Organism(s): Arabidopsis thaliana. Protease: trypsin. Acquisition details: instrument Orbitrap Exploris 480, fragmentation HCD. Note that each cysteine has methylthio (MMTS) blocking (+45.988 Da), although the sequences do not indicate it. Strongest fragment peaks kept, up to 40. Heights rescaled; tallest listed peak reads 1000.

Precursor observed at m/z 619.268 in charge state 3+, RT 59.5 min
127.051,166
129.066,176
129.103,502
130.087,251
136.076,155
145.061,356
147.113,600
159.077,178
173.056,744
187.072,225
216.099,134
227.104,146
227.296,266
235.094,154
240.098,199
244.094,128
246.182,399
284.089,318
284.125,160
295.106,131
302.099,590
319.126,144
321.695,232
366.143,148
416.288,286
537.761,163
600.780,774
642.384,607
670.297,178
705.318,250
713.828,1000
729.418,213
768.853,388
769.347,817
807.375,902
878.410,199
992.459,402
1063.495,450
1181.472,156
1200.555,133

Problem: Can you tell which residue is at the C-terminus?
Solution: K, lysine.

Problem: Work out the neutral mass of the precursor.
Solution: In daltons, 1854.782, from (m/z − 1.00728) × 3.

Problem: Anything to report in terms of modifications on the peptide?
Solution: No.

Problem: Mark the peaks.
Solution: 713.828: y13++ | 769.347: y14-NH3++ | 600.780: y11++ | 173.056: b2+ | 642.384: y6+ | 147.113: y1+ | 302.099: b3+ | 129.103: y1-H2O+ | 1063.495: y10+ | 992.459: y9+ | 246.182: y2+ | 768.853: y14-H2O++ | 145.061: a2+ | 284.089: b3-H2O+ | 416.288: y4+ | 130.087: y1-NH3+ | 705.318: y13-NH3++ | 321.695: y6++ | 187.072: int. GE | 729.418: y7+ | 878.410: y8+ | 159.077: int. GE-CO | 284.125: int. PEG | 227.104: int. PE | 1200.555: y11+

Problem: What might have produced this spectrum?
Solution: DGEQPEHANCSPEGLVK (confidence 0.99)

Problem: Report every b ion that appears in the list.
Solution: b2 and b3.